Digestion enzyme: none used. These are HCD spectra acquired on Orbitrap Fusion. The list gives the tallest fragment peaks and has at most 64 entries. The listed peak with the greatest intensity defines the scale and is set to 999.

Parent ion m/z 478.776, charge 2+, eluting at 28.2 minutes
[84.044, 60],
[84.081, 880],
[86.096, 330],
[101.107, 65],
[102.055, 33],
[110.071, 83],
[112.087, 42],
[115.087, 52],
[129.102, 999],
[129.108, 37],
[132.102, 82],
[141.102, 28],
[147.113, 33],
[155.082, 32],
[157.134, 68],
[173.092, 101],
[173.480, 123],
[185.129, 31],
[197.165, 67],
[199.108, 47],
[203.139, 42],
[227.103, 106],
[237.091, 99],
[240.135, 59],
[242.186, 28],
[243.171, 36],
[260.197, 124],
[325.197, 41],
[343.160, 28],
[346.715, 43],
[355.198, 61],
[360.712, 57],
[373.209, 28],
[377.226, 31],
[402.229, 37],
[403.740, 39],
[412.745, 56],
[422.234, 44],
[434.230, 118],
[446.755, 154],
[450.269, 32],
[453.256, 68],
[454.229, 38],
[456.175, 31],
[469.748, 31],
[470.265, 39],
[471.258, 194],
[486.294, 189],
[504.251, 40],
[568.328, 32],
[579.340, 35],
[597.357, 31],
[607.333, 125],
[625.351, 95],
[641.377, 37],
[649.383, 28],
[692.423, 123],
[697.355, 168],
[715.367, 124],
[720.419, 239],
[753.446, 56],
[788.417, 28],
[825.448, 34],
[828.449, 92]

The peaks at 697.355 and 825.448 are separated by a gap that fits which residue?
That is a gap of 128.093, so it matches lysine (K) (residue mass 128.095).

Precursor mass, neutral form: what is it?
Using (m/z − 1.00728) × 2, the mass is 955.537 Da.

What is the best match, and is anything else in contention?
  KLGGDPEKI [fairly high, 95%]

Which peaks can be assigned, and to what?
84.044 imm(E-H2O)
84.081 imm(K-NH3)
86.096 imm(L/I)
101.107 a1
102.055 imm(E)
132.102 y1
242.186 b2
243.171 y2-NH3
260.197 y2
343.160 LGGD internal
355.198 PEK internal
454.229 b5-NH3
470.265 prec-NH3 2+
471.258 b5
486.294 y4
697.355 b7
715.367 y7
825.448 b8
828.449 y8

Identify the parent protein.
Cytoplasmic aconitate hydratase (ACO1, P21399), residues 106 to 114.

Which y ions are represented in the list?
y1, y2, y4, y7 and y8.

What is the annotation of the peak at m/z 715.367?
It is y7 at m/z 715.367: the last 7 residues (GGDPEKI), charge 1+.